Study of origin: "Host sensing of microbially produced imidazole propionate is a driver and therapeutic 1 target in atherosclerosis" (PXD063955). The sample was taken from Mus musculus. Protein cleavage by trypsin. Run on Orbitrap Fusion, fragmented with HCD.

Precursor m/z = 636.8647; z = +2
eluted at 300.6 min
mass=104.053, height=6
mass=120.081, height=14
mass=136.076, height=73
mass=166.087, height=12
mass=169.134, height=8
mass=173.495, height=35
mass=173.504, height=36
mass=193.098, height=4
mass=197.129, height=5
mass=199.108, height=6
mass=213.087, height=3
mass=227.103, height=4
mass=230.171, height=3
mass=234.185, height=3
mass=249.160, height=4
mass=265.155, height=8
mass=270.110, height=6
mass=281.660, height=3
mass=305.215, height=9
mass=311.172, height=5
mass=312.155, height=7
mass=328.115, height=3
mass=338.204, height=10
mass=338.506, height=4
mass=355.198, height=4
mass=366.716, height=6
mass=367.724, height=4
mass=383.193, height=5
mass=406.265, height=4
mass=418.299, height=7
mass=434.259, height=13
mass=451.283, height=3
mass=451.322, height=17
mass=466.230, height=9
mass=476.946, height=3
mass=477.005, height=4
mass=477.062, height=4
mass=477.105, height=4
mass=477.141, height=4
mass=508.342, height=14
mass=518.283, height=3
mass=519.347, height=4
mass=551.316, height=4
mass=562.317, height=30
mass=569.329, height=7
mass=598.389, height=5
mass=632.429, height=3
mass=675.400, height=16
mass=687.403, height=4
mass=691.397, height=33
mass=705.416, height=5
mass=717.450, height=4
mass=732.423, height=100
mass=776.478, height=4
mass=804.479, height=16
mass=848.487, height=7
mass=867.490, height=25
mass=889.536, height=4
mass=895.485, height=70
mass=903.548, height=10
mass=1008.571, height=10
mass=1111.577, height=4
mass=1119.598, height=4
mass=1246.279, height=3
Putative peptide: (tmtpro)-EQLGYIVF, probability 0.99
PTMs: a TMTpro tag on the N-terminus
Elemental formula: C55[13C]7H94N10[15N]2O16
Share of listed intensity explained: 51%
Bonds covered: 7 of 7
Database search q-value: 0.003
Protein match: Insulin-degrading enzyme (Ide, Q9JHR7)
Position in protein: 827-834
Species: Mus musculus
Observed mass: 1271.715 Da
Identified fragments:
immonium F: 120.081
immonium Y: 136.076
y1: 166.087
y2: 265.155
whole tag: 305.215
a1: 406.265
b1: 434.259
b2: 562.317
b3: 675.400
b4: 732.423
a5: 867.490
b5: 895.485
b6: 1008.571